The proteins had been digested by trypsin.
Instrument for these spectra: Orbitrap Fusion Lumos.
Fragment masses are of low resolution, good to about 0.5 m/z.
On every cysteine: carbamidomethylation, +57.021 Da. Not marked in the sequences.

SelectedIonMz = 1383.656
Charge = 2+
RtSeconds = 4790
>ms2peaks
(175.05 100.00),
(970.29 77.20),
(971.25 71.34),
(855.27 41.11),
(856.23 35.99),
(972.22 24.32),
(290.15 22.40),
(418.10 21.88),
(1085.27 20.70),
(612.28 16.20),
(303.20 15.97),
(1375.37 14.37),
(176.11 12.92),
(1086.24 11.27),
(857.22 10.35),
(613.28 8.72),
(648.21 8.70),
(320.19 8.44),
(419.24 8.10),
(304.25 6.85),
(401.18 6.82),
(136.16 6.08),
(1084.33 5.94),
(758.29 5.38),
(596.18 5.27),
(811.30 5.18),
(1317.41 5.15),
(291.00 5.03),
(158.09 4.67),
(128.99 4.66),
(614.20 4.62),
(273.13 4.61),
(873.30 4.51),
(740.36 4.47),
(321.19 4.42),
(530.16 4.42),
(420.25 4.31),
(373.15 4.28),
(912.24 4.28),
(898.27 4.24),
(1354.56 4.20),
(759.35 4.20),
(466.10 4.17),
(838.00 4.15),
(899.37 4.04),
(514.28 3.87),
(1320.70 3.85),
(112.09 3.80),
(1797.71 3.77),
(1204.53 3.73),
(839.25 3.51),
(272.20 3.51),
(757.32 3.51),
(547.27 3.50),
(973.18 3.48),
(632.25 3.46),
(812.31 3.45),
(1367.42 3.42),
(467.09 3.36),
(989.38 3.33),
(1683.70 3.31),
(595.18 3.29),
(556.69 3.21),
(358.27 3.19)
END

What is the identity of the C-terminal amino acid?
The residue is arginine (R).

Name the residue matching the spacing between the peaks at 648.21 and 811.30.
Gap 163.09: tyrosine (Y), residue mass 163.06.

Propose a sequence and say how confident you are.
YRYEQDDNPLGVIGSFTYTEKDR
ID confidence: 0.99
Lower-ranked matches: none close

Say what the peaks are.
y1 +R (175.05), y2 +D (290.15), y3 +K (418.10), y4 +E (547.27), y5 +T (648.21), y6 +Y (811.30), y7 +T (912.24), b2 +YR (320.19), b4 +YE (612.28), b5 +Q (740.36), b6 +D (855.27), b7 +D (970.29), b8 +N (1084.33), y1-NH3 (158.09), y2-H2O (272.20), y2-NH3 (273.13), y3-NH3 (401.18), y4-NH3 (530.16), b2-NH3 (303.20), b3-NH3 (466.10), b4-NH3 (595.18), precursor-NH3++ (1375.37), y3 isotope (419.24), b4 isotope (613.28), y6 isotope (812.31)

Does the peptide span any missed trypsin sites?
The chain stayed uncut after R2 and K21, which makes 2.

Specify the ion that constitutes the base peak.
The ion at m/z 175.05 is y1, corresponding to the last residue (R), charge 1+.

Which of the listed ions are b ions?
b2, b4, b5, b6, b7 and b8.